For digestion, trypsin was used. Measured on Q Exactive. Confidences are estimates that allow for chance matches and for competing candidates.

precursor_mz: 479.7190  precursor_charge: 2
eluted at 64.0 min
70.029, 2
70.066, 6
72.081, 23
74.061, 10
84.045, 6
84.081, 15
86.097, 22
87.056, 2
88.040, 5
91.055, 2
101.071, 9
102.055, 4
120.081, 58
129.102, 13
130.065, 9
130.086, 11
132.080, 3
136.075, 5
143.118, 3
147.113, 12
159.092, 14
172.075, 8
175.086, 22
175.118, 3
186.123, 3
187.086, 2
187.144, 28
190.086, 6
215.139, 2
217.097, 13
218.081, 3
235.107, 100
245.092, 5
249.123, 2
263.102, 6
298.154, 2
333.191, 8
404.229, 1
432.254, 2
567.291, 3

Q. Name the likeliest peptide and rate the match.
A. DFEYAWK (0.99)

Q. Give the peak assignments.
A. imm E-H2O 84.045, imm K-NH3 84.081, a1 88.040, imm E 102.055, imm F 120.081, y1-H2O 129.102, y1-NH3 130.086, imm Y 136.075, y1 147.113, imm W 159.092, a2 235.107, b2-H2O 245.092, b2 263.102, y2 333.191, y3 404.229, y4 567.291